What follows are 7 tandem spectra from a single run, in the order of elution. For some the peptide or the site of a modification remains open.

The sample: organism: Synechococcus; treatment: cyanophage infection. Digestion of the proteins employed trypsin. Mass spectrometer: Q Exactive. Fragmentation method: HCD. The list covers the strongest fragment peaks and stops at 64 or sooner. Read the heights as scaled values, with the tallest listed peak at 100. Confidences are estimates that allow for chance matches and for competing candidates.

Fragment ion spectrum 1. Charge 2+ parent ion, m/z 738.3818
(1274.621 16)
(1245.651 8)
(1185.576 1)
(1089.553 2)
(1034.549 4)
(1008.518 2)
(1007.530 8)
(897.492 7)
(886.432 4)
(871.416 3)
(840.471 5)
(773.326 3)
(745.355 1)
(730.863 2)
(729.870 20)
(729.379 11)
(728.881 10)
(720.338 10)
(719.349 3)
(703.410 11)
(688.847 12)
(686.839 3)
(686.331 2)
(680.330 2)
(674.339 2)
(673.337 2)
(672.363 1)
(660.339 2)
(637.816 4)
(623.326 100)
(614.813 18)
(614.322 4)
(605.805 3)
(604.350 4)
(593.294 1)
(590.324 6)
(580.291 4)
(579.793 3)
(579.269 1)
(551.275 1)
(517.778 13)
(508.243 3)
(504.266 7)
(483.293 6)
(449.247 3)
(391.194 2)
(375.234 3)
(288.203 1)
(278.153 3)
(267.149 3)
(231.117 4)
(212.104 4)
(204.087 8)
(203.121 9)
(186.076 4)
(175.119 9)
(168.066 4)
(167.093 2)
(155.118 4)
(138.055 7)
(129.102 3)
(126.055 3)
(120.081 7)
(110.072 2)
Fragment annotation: 175.119 y1 | 375.234 y3 | 590.324 y5 | 703.410 y6 | 897.492 y7 | 449.247 y7^2+ | 1034.549 y8 | 517.778 y8^2+ | 1245.651 y10 | 623.326 y10^2+ | 688.847 y11^2+ | 231.117 b2 | 579.269 b5 | 886.432 b7 | 551.275 b9^2+ | 614.322 y10-H2O^2+ | 614.813 y10-NH3^2+ | 680.330 y11-NH3^2+ | 203.121 a2 | 729.379 precursor-H2O^2+ | 729.870 precursor-NH3^2+ | 212.104 internal PN | 110.072 immonium H
First choice: VMPNHH(+57.02)LSQTVR (75%)

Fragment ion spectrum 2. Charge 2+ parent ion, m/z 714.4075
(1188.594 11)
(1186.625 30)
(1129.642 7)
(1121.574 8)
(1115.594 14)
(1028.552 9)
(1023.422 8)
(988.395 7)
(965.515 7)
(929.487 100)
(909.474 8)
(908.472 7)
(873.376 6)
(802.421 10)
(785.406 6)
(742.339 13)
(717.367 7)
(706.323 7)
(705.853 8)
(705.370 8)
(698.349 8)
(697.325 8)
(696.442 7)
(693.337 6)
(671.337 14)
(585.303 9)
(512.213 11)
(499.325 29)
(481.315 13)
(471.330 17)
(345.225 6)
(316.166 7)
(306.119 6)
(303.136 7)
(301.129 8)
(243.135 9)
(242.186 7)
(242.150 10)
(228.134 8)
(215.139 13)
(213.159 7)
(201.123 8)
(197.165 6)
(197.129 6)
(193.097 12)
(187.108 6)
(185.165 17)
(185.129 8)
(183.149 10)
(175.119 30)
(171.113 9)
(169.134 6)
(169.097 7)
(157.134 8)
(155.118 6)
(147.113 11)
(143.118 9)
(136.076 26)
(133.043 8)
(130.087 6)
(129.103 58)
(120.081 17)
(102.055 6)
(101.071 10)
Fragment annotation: 175.119 y1 | 345.225 y3 | 929.487 y9 | 1028.552 y10 | 1115.594 y11 | 1186.625 y12 | 242.186 b2 | 499.325 b5 | 585.303 y12-NH3^2+ | 481.315 b5-H2O | 471.330 a5 | 316.166 internal AML | 102.055 immonium E
First choice: KIASVPVGEAMLGR (90%)

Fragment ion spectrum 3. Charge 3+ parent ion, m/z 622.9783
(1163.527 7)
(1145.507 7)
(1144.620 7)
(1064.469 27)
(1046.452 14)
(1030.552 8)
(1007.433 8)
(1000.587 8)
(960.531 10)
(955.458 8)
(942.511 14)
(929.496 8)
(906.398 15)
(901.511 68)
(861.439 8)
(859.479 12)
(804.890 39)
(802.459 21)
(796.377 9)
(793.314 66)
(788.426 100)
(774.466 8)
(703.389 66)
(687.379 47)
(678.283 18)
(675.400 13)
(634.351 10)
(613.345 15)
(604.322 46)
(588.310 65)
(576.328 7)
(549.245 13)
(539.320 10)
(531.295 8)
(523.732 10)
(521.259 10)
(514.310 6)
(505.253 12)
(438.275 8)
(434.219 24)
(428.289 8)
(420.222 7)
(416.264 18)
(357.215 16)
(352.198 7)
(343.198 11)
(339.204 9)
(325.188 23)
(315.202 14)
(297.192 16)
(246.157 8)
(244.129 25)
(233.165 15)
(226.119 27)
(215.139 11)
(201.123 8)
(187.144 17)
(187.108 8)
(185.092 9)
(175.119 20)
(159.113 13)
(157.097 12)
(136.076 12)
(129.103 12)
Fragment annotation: 175.119 y1 | 246.157 y2 | 434.219 y4 | 549.245 y5 | 678.283 y6 | 793.314 y7 | 906.398 y8 | 1064.469 y10 | 1163.527 y11 | 505.253 b5 | 604.322 b6 | 703.389 b7 | 352.198 b7^2+ | 802.459 b8 | 859.479 b9 | 960.531 b10 | 1046.452 y10-H2O | 523.732 y10-H2O^2+ | 942.511 b10-H2O | 576.328 a6 | 774.466 a8 | 357.215 internal VVGT | 136.076 immonium Y
First choice: RYGAGVVVGTIDEDGMAR as its M+1 isotope (99%)

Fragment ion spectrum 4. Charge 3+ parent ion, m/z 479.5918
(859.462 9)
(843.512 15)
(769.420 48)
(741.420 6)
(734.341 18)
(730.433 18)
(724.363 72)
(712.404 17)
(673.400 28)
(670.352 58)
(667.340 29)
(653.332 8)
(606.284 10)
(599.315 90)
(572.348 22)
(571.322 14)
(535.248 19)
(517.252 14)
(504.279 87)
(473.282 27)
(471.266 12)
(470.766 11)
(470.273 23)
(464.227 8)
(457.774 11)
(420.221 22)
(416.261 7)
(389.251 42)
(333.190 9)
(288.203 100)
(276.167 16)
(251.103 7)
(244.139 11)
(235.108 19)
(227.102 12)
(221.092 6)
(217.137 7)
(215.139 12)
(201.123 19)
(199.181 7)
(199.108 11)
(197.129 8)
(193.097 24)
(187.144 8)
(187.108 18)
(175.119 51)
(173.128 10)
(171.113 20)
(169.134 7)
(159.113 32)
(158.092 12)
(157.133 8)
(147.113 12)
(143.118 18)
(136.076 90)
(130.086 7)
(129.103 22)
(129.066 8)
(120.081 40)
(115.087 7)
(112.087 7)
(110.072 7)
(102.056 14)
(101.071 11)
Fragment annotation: 175.119 y1 | 276.167 y2 | 389.251 y3 | 504.279 y4 | 667.340 y5 | 724.363 y6 | 470.273 b4 | 599.315 b5 | 712.404 b6 | 769.420 b7 | 158.092 y1-NH3 | 571.322 a5 | 143.118 internal LG-CO | 171.113 internal LG | 187.144 internal LT-CO | 193.097 internal GY-CO | 197.129 internal LT-H2O | 215.139 internal LT | 221.092 internal GY | 102.056 immonium E | 112.087 immonium R-NH3 | 136.076 immonium Y
First choice: ARLEELGYDLTR as its M+1 isotope (99%)

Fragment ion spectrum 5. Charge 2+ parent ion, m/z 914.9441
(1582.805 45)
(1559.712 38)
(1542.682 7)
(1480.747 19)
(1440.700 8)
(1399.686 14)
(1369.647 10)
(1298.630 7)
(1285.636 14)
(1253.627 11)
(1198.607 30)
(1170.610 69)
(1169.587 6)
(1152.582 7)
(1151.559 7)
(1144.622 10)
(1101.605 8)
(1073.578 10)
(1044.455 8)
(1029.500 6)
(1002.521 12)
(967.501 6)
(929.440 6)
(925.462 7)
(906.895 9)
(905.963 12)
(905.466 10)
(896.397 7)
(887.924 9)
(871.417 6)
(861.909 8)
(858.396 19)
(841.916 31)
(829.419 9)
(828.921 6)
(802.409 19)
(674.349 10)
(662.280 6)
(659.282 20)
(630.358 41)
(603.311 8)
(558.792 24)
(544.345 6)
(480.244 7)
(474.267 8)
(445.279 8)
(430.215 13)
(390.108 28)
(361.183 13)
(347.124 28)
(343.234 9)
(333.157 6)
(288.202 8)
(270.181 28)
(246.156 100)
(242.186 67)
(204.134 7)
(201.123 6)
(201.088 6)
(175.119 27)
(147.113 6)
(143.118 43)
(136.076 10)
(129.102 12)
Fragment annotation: 175.119 y1 | 361.183 y3 | 474.267 y4 | 603.311 y5 | 674.349 y6 | 802.409 y7 | 1002.521 y9 | 1170.610 y11 | 1285.636 y12 | 1399.686 y13 | 1559.712 y14 | 270.181 b2 | 430.215 b3 | 659.282 b5 | 1542.682 y14-NH3 | 896.397 b8-H2O | 143.118 a1 | 242.186 a2 | 201.088 internal AE | 201.123 internal SI | 390.108 internal C(+57.02)ND
First choice: (+57.02)-LVC(+57.02)NDPASIQAELADR (60%)

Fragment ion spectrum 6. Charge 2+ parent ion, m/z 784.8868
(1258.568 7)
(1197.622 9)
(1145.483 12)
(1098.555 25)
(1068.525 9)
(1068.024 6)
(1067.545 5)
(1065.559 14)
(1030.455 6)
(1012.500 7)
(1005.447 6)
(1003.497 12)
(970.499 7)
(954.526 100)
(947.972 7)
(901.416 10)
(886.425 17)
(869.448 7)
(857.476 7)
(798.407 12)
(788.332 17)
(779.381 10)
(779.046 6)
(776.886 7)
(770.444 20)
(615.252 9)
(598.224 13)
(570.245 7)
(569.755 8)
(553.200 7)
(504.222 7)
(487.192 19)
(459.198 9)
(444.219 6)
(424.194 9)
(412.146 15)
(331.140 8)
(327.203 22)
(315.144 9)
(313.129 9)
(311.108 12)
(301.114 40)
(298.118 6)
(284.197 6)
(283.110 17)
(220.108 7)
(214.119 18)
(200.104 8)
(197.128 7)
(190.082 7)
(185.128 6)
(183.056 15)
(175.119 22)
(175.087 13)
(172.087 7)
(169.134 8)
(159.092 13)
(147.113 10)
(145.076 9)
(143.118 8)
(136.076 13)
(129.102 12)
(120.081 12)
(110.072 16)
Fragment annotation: 147.113 y1 | 770.444 y7 | 857.476 y8 | 954.526 y9 | 301.114 b3 | 487.192 b4 | 615.252 b5 | 129.102 y1-H2O | 1065.559 y10-NH3 | 598.224 b5-NH3 | 459.198 a4 | 159.092 immonium W
First choice: N(+0.98)GQWQPSPGNELLK (85%)

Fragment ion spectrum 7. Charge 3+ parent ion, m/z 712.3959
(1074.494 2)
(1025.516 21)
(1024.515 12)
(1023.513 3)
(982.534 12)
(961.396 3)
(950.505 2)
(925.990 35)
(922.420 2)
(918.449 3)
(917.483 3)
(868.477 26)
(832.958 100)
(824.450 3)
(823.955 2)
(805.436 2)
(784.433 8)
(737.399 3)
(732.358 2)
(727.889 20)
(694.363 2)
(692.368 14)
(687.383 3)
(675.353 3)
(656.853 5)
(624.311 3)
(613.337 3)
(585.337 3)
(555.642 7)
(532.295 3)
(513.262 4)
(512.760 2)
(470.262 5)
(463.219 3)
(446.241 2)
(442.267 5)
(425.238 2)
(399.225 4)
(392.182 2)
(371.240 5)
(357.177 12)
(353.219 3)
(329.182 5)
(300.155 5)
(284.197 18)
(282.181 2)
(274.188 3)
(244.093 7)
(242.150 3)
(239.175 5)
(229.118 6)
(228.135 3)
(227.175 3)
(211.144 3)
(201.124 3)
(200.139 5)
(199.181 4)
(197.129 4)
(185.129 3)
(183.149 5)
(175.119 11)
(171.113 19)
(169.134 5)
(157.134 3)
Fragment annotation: 175.119 y1 | 613.337 y11^2+ | 656.853 y12^2+ | 692.368 y13^2+ | 727.889 y14^2+ | 784.433 y15^2+ | 832.958 y16^2+ | 868.477 y17^2+ | 925.990 y18^2+ | 982.534 y19^2+ | 171.113 b2 | 284.197 b3 | 399.225 b4 | 470.262 b5 | 823.955 y16-H2O^2+ | 824.450 y16-NH3^2+ | 917.483 y18-NH3^2+ | 442.267 a5 | 157.134 internal IA-CO | 183.149 internal PI-CO | 185.129 internal IA | 199.181 internal LL-CO | 201.124 internal LD-CO | 211.144 internal PI | 227.175 internal LL | 229.118 internal LD | 242.150 internal QL | 282.181 internal API | 300.155 internal LDA | 353.219 internal APIA
First choice: GLLDAPIAASGAQLIAPERDR as its M+1 isotope (99%)